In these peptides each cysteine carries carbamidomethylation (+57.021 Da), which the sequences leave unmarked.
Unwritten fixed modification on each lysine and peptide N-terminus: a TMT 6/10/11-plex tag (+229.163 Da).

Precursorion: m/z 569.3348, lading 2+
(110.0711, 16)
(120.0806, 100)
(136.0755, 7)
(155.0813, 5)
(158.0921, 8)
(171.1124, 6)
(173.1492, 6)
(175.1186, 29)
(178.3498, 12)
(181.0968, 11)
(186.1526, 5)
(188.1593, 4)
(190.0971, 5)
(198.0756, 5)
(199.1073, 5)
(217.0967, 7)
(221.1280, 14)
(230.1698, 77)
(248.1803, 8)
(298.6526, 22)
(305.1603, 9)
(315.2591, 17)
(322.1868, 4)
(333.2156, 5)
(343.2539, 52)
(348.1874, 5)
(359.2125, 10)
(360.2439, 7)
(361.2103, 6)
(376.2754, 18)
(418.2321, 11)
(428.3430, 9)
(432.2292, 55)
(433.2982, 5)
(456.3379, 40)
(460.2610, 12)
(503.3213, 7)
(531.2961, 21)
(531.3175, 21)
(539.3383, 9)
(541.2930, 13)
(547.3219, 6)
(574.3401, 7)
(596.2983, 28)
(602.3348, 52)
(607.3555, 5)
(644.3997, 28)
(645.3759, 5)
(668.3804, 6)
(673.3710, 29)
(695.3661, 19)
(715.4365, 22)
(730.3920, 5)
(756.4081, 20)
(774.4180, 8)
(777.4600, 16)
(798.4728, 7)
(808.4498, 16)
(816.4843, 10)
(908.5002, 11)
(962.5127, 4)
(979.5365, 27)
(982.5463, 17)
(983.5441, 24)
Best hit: MGIIATFR (confidence 99%)
Formula: C49[13C]4H89N12[15N]O12S
Calculated monoisotopic mass: 1136.6579 Da
Precursor error: -2.5 ppm
Explained intensity: 35%
Bonds covered: 7 of 7
Peak assignments: y1 = 175.1186, y2 = 322.1868, y5 = 607.3555, y7 = 777.4600, b1 = 361.2103, b2 = 418.2321, b3 = 531.3175, b4 = 644.3997, b5 = 715.4365, b6 = 816.4843, y1-NH3 = 158.0921, y2-NH3 = 305.1603, b6-H2O = 798.4728, a1 = 333.2156, a3 = 503.3213, Imm-F = 120.0806, whole tag = 230.1698

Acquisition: Organisms in this study: Homo sapiens and Mus musculus. Conditions of this sample: material: patient-derived xenograft tumor; clinical group: ER-positive breast cancer; fraction: 04. Digestion enzyme: trypsin. Setup: LTQ Orbitrap, HCD.